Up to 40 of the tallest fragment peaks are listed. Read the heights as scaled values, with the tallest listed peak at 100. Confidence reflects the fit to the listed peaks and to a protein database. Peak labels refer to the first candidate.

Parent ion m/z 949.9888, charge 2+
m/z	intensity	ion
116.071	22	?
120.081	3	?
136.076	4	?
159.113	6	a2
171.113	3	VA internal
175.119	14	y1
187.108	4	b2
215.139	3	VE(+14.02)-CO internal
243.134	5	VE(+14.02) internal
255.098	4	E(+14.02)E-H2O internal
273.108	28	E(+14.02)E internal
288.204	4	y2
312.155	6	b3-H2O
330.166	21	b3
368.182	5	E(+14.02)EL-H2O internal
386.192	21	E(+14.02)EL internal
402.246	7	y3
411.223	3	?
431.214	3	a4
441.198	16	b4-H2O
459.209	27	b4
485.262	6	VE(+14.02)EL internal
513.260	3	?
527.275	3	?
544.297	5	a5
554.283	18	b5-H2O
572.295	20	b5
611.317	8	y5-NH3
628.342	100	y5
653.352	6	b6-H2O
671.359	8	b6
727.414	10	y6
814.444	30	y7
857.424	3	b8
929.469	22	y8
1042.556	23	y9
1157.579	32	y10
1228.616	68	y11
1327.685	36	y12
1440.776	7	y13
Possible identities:
  SVE(+14.02)ELVADLDSVPENIR (prob. 0.90)
PTMs: methylation on E3; Molecular formula: C81H135N21O31; Calculated mass: 1897.9633 Da; Precursor error: -0.1 ppm; Explained intensity: 94%; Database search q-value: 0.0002; Source protein: Superoxide dismutase [Mn] (sodA, P54375); Location: 53-69; Protein's organism: Bacillus subtilis

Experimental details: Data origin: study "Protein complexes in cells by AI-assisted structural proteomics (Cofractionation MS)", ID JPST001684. The sample comes from Bacillus subtilis subsp. subtilis str. 168. Conditions of this sample: strain: 168. Digest: trypsin. Mass spectrometer: Q Exactive.